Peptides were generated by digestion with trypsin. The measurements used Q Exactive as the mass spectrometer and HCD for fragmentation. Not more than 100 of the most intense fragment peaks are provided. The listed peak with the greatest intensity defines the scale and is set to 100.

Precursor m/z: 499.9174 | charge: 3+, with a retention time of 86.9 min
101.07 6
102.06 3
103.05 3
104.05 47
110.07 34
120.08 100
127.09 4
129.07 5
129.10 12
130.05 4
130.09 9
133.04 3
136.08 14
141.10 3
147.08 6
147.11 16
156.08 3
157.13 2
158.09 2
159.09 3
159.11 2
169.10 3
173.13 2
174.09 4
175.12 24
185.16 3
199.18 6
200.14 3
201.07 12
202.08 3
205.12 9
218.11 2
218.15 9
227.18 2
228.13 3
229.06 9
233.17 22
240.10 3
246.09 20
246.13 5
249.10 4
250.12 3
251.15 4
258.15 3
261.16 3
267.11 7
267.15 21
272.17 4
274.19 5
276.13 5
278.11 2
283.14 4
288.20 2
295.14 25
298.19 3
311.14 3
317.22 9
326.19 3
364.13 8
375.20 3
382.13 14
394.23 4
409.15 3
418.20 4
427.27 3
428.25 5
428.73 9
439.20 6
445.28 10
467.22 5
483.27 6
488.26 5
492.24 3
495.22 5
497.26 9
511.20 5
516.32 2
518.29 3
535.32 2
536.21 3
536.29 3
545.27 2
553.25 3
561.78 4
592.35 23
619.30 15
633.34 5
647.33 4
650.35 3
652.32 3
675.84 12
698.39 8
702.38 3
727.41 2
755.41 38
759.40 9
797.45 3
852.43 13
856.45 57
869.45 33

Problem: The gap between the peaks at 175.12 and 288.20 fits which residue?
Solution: The distance between the peaks is 113.08, which fits the residue mass of leucine or isoleucine (L/I), 113.08.

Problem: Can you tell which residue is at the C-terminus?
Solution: R, that is, arginine.

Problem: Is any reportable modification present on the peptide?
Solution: No, none to report.

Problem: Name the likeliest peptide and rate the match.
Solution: FLDEHPGGEEVLR (99%)

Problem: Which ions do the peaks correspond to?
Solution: imm F (120.08), y8 (856.45), imm H (110.07), y1 (175.12), a2 (233.17), y11++ (619.30), internal DEH (382.13), y12++ (675.84), y8++ (428.73), y7 (759.40), y9++ (497.26), internal DEH-H2O (364.13), internal LDEH (495.22), y9-H2O++ (488.26), y10++ (561.78), y6 (702.38), imm E (102.06), b2 (261.16), y1-NH3 (158.09), y2 (288.20), y4 (516.32)
Likely interfering peptide: MNYFQVAK/2 at m/z 500.75, with y1 (147.11), y2 (218.15), b2 (246.09), y3 (317.22), b3 (409.15), y4 (445.28), y5 (592.35), y6 (755.41), y7 (869.45)